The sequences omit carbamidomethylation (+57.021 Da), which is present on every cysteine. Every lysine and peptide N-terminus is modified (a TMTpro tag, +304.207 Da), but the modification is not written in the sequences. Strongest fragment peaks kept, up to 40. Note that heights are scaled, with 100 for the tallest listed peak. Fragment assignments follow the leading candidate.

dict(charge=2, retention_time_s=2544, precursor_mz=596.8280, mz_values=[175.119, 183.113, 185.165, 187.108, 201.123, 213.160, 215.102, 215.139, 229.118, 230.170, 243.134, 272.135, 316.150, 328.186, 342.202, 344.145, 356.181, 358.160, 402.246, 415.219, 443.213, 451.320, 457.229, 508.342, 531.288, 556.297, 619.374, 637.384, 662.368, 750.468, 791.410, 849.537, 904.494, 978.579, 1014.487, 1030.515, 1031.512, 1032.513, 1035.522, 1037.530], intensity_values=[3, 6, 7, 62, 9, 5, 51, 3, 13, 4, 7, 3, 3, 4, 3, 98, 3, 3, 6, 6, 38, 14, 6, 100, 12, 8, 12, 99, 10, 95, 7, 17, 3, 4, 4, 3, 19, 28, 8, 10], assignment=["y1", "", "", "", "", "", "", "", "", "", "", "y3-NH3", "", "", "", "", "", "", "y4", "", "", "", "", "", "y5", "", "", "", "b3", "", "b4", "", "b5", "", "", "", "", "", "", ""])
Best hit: LEDELGGR
Reliability: 55%
Competing matches: LEDELNR, probability 30%
More than one sequence is compatible with the scan.
Neutral mass: 1191.641 Da

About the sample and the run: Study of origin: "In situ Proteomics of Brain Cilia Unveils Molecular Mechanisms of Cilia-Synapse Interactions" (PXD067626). The sample is from Mus musculus. Sample details: extract: streptavidin-enriched biotinylated proteins; fraction: fraction 1. Digestion was done with trypsin. Precursors were fragmented using HCD.